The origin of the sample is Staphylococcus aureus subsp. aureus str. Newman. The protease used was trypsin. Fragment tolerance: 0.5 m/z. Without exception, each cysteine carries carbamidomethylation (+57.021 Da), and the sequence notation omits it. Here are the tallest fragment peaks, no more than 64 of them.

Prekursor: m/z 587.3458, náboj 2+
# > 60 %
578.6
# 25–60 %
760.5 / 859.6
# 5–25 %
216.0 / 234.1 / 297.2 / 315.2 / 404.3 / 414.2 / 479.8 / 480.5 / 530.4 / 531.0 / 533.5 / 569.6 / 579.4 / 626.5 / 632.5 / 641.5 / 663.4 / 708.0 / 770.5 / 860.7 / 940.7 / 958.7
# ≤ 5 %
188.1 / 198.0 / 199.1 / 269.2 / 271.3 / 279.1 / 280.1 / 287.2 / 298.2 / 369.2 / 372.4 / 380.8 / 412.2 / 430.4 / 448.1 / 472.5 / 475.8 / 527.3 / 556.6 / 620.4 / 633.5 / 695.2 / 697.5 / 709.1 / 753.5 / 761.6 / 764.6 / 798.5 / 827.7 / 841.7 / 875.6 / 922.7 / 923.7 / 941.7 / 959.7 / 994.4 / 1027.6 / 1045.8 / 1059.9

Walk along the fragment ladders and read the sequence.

At charge 2+, a precursor m/z of 587.3458 gives a neutral mass of 1172.677 Da.

y series | from C-terminus | start H2O + H+ (19.018):
y2 234.1: +215.1 = a gap consistent with K/Q + S, or N + T
y4 404.3: +170.2 = a gap consistent with A + V, or G + L/I
y5 533.5: +129.2 = E
y6 632.5: +99.0 = V
y7 760.5: +128.0 = K/Q
y8 859.6: +99.1 = V
y9 958.7: +99.1 = V
From: last y ion; to: whole peptide (MH+); difference: 215.0 = a gap consistent with K/Q + S, or N + T

b-ion series, N-terminus onward, starting at 1.007 (a proton):
b2 216.0: +215.0 = a gap consistent with K/Q + S, or N + T
b3 315.2: +99.2 = V
b4 414.2: +99.0 = V
b6 641.5: +227.3 = a gap consistent with A + R, or K/Q + V, or L/I + N
b7 770.5: +129.0 = E
b9 940.7: +170.2 = a gap consistent with A + V, or G + L/I
b10 1027.6: +86.9 = S
The gap from the last b ion to the whole peptide (MH+, less water) is 128.1, which corresponds to K/Q

Putting the steps together: {215.0}VV(K/Q)VE{170.2}S(K/Q). This is not a full sequence.

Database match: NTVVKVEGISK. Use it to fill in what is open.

215.0 = NT (calculated 215.091)
170.2 = GI (calculated 170.106)
Calculated mass 1172.676 Da; observed 1172.677 Da.

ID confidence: high
Annotated peaks: 198.0 b2-H2O, 216.0 b2, 234.1 y2, 297.2 b3-H2O, 315.2 b3, 380.8 y7++, 404.3 y4, 414.2 b4, 430.4 y8++, 479.8 y9++, 530.4 y10++, 533.5 y5, 578.6 parent-H2O++, 632.5 y6, 633.5 y6 iso1, 641.5 b6, 760.5 y7, 761.6 y7 iso1, 770.5 b7, 841.7 y8-H2O, 859.6 y8, 860.7 y8 iso1, 940.7 b9, 958.7 y9, 959.7 y9 iso1, 1027.6 b10